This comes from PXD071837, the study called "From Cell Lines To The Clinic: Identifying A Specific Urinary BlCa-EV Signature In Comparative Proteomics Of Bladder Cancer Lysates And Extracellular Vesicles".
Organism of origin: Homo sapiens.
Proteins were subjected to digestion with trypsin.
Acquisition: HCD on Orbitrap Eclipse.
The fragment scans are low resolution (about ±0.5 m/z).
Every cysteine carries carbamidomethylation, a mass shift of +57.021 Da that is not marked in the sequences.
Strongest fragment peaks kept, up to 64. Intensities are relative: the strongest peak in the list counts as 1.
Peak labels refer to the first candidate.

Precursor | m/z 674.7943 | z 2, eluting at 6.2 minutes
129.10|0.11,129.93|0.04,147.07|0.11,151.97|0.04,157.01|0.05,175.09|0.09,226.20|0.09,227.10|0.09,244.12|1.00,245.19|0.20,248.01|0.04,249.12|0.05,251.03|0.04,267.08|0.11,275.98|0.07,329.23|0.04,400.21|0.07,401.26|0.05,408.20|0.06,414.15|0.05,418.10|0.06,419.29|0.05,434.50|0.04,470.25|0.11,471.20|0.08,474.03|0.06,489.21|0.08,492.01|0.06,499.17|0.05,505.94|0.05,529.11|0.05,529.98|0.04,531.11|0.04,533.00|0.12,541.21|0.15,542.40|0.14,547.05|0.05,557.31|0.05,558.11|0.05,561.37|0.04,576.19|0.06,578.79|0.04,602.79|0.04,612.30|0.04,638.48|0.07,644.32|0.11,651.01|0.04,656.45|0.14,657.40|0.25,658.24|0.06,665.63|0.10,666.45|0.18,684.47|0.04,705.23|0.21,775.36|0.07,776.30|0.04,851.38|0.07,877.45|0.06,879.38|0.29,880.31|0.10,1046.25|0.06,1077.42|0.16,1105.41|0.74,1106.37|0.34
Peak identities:
- y1-18, 129.10
- y1, 147.07
- y2-18, 226.20
- y2, 244.12
- y4, 470.25
- y5, 557.31
- y6, 644.32
- precursor-18^2, 665.63
- b6, 705.23
- a8, 851.38
- b8, 879.38
- b8+i, 880.31
- a10, 1077.42
- b10, 1105.41
- b10+i, 1106.37
First choice: GRSECDSSPEPK, fairly high
Modifications: only the fixed ones; Elemental formula: C52H85N17O23S; Precursor error: +1.2 ppm; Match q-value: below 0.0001